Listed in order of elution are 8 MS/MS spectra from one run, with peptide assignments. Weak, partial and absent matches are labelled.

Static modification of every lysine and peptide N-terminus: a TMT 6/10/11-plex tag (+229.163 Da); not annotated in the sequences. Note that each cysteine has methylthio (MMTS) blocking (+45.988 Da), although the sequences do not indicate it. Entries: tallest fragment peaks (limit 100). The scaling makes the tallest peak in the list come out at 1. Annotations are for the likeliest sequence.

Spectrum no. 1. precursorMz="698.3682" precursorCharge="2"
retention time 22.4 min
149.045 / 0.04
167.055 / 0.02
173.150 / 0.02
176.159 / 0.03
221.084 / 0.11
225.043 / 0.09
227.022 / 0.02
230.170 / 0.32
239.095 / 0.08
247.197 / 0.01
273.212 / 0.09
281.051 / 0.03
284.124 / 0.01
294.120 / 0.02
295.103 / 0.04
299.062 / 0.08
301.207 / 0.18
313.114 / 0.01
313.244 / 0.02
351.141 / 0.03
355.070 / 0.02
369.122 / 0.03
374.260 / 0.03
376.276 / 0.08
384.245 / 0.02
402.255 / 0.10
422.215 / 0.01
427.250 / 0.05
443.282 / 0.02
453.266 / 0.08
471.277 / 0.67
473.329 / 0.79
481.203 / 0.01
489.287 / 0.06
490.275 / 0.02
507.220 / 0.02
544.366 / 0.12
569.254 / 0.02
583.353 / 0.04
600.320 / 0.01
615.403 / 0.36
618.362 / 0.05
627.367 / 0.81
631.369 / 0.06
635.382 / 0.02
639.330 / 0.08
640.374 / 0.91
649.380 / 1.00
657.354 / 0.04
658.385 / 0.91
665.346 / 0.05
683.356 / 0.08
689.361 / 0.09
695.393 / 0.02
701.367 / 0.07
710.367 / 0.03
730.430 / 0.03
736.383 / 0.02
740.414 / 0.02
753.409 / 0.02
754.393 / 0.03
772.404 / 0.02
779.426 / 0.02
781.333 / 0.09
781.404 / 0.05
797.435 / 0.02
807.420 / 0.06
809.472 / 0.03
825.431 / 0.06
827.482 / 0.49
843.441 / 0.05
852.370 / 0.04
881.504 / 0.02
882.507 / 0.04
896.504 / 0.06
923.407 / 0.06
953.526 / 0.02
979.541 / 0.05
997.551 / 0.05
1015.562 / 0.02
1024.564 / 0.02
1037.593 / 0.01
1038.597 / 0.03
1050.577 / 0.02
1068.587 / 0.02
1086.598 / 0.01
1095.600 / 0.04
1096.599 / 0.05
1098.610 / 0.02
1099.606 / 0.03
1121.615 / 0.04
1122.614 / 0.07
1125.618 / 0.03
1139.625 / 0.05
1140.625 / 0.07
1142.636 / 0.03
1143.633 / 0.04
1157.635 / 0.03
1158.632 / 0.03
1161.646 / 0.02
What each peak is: 649.38 precursor-H3PO4++; 473.33 y2; 471.28 b3-H3PO4; 827.48 y6; 615.40 y4; 230.17 whole tag; 301.21 b1; 544.37 y3; 402.26 b2; 781.33 b5; 689.36 precursor-H2O++; 273.21 a1; 683.36 b5-H3PO4; 376.28 y1; 923.41 b7; 896.50 y7-H3PO4; 825.43 b7-H3PO4; 997.55 y8-H3PO4; 852.37 b6; 730.43 y5; 809.47 y6-H2O; 754.39 b6-H3PO4; 374.26 a2; 384.25 b2-H2O; 569.25 b3; 284.12 int PDA
Potential peptides:
  ATS(ph)PDAAPK (prob. 0.99)
Taxon: Mus musculus
Precursor neutral mass: 1394.722 Da

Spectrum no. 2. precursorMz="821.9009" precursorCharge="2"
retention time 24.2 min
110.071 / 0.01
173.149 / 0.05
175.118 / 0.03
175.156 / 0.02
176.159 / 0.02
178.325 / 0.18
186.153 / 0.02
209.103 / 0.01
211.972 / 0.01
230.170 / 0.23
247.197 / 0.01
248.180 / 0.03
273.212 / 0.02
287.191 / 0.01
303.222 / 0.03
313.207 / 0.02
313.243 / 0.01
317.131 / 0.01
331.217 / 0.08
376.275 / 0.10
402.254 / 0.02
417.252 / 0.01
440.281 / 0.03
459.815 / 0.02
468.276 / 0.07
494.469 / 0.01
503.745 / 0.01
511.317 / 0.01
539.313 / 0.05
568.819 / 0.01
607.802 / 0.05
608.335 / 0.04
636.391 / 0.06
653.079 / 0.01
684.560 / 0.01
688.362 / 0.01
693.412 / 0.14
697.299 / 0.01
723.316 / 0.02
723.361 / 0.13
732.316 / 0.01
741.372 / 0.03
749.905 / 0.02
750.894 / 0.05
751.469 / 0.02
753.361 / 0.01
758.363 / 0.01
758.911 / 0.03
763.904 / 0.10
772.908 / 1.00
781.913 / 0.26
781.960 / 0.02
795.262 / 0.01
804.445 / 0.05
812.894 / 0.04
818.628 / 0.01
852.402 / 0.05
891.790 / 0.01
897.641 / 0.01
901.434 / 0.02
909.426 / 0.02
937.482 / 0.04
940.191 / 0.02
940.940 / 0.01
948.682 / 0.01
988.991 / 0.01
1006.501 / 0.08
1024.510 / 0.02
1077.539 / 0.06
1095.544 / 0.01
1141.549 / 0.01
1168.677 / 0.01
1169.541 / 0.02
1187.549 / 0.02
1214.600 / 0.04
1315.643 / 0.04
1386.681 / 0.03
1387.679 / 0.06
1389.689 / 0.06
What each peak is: 772.91 precursor-H3PO4++; 230.17 whole tag; 693.41 y4; 723.36 b5-H3PO4; 376.28 y1; 1006.50 y7-H3PO4; 331.22 b1; 468.28 b2; 1077.54 y8-H3PO4; 636.39 y3; 804.45 y5-H2O; 539.31 b3; 852.40 b6-H3PO4; 607.80 y9-H3PO4++; 1214.60 y9-H3PO4; 937.48 y6; 608.34 b4-H3PO4; 812.89 precursor-H2O++; 440.28 a2; 303.22 a1; 909.43 b7-H3PO4; 1169.54 b9-H3PO4; 110.07 imm. H; 511.32 a3; 209.10 int HA; 503.75 b8-H3PO4++
Potential peptides:
  THAS(ph)DEGPYK (prob. 0.99)
Taxon: Mus musculus
Precursor neutral mass: 1641.787 Da

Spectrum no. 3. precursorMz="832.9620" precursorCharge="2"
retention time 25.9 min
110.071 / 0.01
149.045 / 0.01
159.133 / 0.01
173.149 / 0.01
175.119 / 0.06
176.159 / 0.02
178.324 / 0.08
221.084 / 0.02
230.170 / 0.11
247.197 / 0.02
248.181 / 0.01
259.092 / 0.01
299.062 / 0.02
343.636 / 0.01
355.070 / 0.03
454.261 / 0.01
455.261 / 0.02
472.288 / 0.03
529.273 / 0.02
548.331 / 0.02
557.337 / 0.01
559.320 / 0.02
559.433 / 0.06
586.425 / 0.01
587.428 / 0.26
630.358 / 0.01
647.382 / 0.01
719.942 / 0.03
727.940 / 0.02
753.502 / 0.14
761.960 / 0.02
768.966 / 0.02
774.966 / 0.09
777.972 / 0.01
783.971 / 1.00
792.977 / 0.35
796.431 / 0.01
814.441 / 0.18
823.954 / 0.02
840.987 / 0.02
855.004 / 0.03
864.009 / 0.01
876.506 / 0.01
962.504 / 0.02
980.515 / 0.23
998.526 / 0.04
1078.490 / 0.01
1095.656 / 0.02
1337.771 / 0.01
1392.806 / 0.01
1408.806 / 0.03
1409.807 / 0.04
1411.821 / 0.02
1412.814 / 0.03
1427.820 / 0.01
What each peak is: 783.97 precursor-H3PO4++; 587.43 b1; 980.52 y10-H3PO4; 814.44 y8; 753.50 b3-H3PO4; 230.17 whole tag; 175.12 y1; 559.43 a1; 472.29 y4; 559.32 y5; 823.95 precursor-H2O++; 455.26 y4-NH3; 1095.66 b7-H3PO4; 548.33 b7-H3PO4++; 647.38 b9-H3PO4++; 1078.49 y10; 630.36 y6; 796.43 y8-H2O
Potential peptides:
  KPS(ph)PSASPTVR (prob. 0.99)
Taxon: Mus musculus
Precursor neutral mass: 1663.909 Da

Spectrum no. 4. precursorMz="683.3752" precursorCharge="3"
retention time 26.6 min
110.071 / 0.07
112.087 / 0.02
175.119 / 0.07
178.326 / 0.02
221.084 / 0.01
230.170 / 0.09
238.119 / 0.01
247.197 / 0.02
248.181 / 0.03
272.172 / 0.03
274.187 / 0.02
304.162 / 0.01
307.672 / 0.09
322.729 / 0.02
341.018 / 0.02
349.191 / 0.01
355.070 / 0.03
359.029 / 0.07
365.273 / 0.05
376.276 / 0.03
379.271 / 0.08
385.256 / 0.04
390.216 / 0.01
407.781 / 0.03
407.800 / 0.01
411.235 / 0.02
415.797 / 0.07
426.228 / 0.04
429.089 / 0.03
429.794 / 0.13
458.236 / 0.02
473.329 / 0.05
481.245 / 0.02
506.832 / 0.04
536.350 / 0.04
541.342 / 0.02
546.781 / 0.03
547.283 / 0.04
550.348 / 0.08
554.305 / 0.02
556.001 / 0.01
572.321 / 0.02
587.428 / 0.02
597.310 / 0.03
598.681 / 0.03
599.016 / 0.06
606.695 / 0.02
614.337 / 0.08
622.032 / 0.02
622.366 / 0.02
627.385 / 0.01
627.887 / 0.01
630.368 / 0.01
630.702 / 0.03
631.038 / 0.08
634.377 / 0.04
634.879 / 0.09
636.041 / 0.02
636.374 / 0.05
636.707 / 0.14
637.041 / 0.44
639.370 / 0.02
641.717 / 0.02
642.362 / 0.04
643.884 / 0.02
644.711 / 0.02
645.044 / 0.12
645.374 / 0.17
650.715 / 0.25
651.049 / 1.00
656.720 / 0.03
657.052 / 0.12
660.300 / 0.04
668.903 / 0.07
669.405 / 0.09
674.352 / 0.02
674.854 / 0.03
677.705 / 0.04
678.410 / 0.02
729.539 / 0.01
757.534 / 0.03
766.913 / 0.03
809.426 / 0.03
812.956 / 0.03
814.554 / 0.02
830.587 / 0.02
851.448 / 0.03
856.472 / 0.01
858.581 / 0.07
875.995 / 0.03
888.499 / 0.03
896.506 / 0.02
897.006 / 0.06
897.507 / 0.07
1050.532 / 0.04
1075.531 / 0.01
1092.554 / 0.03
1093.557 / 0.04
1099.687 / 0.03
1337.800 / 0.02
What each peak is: 650.72 precursor-H3PO4+++; 429.79 b4++; 230.17 whole tag; 669.41 b10-H3PO4++ 13C; 307.67 y5++; 550.35 b7++; 379.27 b3++; 614.34 y5; 668.90 b10-H3PO4++; 175.12 y1; 858.58 b4; 426.23 y8-H3PO4++; 547.28 y11-H3PO4++ 13C; 1093.56 y11-H3PO4 13C; 506.83 b6++; 851.45 y8-H3PO4; 1092.55 y11-H3PO4; 546.78 y11-H3PO4++; 597.31 y5-NH3; 757.53 b3; 1099.69 b7; 112.09 imm. R-NH3; 322.73 b2++; 830.59 a4; 587.43 b1; 541.34 b7-H2O++; 627.89 b9++ 13C; 304.16 y2; 627.39 b9++; 349.19 y6-H3PO4++; 729.54 a3
Potential peptides:
  KGLTPGSPGT(ph)PGRER (prob. 0.99)
Taxon: Mus musculus
Precursor neutral mass: 2047.104 Da

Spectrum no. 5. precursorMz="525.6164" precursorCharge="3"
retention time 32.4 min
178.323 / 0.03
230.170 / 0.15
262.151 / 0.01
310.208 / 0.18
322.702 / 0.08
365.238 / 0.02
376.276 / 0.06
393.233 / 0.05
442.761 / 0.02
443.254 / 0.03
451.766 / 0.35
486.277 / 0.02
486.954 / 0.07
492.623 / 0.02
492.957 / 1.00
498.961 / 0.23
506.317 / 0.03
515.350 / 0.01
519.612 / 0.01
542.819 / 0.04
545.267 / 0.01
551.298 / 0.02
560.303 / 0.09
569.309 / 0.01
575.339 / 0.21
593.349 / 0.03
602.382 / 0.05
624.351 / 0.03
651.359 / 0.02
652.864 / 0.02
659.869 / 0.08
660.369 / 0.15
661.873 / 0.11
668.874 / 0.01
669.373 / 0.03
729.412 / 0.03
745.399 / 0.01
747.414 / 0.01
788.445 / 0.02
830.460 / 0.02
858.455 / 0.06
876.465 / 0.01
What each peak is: 492.96 precursor-H3PO4+++; 451.77 y6++; 575.34 b3-H3PO4; 310.21 y3++; 230.17 whole tag; 858.46 b6-H3PO4; 376.28 y1; 393.23 b1; 602.38 y3-NH3; 542.82 y8-H3PO4++; 729.41 b5-H3PO4; 506.32 b2; 443.25 y6-NH3++; 551.30 b8-H3PO4++; 365.24 a1; 788.45 y5-NH3; 486.28 y7-H3PO4++; 442.76 y6-H2O++; 519.61 precursor-H2O+++; 515.35 y2-NH3
Potential peptides:
  YLS(ph)PGESRK (prob. 0.99)
Taxon: Mus musculus
Precursor neutral mass: 1573.827 Da

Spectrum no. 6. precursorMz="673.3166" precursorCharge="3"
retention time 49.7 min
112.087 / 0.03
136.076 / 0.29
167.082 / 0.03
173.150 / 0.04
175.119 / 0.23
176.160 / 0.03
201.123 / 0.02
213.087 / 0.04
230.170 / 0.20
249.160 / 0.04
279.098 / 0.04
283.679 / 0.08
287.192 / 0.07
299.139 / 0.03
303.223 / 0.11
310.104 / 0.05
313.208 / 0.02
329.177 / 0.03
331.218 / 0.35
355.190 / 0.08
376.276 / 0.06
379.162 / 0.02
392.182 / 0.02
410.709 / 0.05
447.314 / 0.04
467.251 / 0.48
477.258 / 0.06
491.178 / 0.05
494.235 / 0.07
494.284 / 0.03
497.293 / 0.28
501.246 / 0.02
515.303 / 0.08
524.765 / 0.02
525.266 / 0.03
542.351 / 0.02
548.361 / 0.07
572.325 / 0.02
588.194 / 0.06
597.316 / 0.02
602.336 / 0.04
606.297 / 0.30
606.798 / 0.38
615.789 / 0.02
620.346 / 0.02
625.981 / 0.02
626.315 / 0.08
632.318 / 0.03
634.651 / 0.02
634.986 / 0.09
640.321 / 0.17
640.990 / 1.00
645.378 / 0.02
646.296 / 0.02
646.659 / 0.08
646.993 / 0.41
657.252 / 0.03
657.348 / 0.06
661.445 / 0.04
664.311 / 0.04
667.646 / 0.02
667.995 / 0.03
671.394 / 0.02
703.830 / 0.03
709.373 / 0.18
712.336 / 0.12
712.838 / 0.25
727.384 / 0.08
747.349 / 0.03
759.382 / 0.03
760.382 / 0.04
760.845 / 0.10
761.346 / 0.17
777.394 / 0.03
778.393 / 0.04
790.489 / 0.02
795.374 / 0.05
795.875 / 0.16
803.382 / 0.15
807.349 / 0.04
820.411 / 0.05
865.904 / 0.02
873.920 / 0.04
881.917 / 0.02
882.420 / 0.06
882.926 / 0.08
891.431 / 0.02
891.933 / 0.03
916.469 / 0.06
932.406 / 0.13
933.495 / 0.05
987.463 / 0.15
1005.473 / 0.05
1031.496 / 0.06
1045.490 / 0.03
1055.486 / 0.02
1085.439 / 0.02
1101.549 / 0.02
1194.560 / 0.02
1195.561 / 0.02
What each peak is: 467.25 y6++; 606.80 y8++ 13C; 331.22 y2; 606.30 y8++; 136.08 imm. Y; 497.29 b3-H3PO4; 175.12 y1; 230.17 whole tag; 709.37 b5-H3PO4; 640.32 y4-NH3; 803.38 y5-NH3; 987.46 b7-H3PO4; 712.34 y10++; 477.26 y3-NH3; 916.47 y6-NH3; 657.35 y4; 1031.50 y7-NH3; 820.41 y5; 491.18 int PDYD; 795.37 y12-H2O++; 410.71 y5++; 933.50 y6; 213.09 int PD; 279.10 int DY; 807.35 b5; 494.28 y3; 525.27 y7++ 13C; 112.09 imm. R-NH3; 329.18 y4++; 524.77 y7++; 646.30 int YYYR; 1085.44 b7; 392.18 int YDL; 313.21 y2-H2O; 1195.56 y8-NH3 13C; 1194.56 y8-NH3
Potential peptides:
  T(ph)PSPDYDLYYYRR (prob. 0.55)
  TPS(ph)PDYDLYYYRR (prob. 0.45)
Taxon: Mus musculus
Precursor neutral mass: 2016.928 Da

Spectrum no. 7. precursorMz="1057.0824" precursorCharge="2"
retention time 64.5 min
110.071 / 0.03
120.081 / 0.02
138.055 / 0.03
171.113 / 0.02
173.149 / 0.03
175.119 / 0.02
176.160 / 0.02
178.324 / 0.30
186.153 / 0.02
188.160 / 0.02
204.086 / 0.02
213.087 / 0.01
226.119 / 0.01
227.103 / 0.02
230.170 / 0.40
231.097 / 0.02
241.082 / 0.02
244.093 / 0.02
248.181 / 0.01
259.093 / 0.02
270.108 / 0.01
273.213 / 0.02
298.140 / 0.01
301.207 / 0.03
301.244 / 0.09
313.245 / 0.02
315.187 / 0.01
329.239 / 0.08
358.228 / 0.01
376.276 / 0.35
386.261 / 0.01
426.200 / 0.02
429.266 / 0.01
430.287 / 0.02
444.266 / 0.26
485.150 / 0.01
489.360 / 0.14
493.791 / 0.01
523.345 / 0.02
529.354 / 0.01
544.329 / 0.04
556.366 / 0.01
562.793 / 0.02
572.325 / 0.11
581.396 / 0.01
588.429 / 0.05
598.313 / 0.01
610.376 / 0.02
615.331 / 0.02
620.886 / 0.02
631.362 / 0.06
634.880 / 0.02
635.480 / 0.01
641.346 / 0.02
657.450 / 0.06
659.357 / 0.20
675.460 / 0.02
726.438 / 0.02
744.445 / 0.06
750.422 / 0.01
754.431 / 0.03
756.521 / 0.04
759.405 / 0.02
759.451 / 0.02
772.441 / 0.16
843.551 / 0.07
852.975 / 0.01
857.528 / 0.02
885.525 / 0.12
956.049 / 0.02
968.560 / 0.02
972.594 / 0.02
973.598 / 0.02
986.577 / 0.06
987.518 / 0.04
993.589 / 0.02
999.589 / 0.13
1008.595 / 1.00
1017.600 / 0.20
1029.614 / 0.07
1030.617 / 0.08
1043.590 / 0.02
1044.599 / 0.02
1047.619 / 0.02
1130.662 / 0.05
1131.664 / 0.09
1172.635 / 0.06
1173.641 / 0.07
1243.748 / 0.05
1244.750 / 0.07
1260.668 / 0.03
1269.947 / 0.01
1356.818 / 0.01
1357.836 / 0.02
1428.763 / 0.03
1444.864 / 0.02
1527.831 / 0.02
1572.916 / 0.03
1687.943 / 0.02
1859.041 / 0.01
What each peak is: 230.17 whole tag; 376.28 y1; 444.27 b2; 659.36 b4; 772.44 b5; 489.36 y2; 885.53 b6; 572.33 b3; 301.24 a1; 329.24 b1; 1030.62 y8-H3PO4 13C; 843.55 y6-H3PO4; 1029.61 y8-H3PO4; 1173.64 b9 13C; 986.58 b7; 1172.64 b9; 657.45 y4-H2O; 744.45 a5; 631.36 a4; 1130.66 y9-H3PO4; 588.43 y3; 1243.75 y10-H3PO4; 756.52 y5-H2O; 544.33 a3; 754.43 b5-H2O; 968.56 b7-H2O; 641.35 b4-H2O; 1044.60 b8 13C; 1043.59 b8; 675.46 y4; 973.60 y7-H3PO4 13C; 857.53 a6; 972.59 y7-H3PO4
Potential peptides:
  VDQSILTGES(ph)VSVIK (prob. 0.55)
  VDQSILTGESVS(ph)VIK (prob. 0.40)
Precursor neutral mass: 2112.150 Da

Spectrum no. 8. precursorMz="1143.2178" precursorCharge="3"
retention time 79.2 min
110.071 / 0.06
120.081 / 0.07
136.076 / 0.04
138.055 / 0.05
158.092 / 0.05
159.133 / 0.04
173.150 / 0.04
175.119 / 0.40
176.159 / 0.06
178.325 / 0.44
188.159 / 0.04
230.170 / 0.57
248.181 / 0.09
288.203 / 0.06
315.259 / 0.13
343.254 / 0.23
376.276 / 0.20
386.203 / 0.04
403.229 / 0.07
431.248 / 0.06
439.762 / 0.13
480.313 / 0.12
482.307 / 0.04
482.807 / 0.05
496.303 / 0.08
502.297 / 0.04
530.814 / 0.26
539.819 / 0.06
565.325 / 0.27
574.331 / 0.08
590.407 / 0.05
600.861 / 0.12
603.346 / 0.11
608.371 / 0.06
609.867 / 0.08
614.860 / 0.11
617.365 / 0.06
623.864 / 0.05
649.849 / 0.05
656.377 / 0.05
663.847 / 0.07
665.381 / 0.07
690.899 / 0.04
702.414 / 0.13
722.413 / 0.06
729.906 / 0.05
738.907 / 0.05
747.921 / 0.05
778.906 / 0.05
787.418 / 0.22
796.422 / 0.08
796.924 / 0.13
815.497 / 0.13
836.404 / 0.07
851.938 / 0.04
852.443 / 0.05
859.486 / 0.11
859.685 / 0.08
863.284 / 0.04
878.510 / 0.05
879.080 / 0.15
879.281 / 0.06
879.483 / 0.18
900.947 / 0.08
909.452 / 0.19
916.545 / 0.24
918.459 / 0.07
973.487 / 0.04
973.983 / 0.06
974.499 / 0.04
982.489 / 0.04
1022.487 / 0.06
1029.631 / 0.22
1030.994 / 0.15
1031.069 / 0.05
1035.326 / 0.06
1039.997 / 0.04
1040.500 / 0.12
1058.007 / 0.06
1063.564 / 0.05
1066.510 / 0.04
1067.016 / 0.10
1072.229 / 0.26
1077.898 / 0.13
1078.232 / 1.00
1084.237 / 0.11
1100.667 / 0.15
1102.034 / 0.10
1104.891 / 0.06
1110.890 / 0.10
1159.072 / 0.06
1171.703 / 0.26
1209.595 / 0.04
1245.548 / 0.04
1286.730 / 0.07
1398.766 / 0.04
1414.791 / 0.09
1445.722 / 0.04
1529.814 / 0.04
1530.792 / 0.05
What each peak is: 230.17 whole tag; 175.12 y1; 1171.70 y11; 530.81 b7-H3PO4++; 916.55 y8; 343.25 b1; 1029.63 y9; 1100.67 y10; 315.26 a1; 439.76 b5++; 815.50 y7; 702.41 y6; 480.31 b2; 603.35 y5; 1414.79 y13; 496.30 b6++; 574.33 b8-H3PO4++; 403.23 y3; 1286.73 y12; 663.85 b9-H2O++; 836.40 b12-H3PO4++; 608.37 b3; 431.25 b5-NH3++; 110.07 imm. H; 722.41 b4; 623.86 b9-H3PO4++; 158.09 y1-NH3; 878.51 b5; 386.20 y3-NH3; 1529.81 y14; 502.30 y4
Potential peptides:
  IHQNRLS(ph)SVT(ph)EDEDQDAALTIVTVLDR (prob. 0.55)
  IHQNRLSS(ph)VT(ph)EDEDQDAALTIVTVLDR (prob. 0.40)
Taxon: Mus musculus
Precursor neutral mass: 3426.632 Da

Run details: Species of origin: Mus musculus. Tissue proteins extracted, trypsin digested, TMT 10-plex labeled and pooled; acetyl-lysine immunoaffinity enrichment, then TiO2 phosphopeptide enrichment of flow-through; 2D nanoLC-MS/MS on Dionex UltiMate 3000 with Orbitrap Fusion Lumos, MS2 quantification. Digestion enzyme: trypsin. Measured on Orbitrap Fusion Lumos.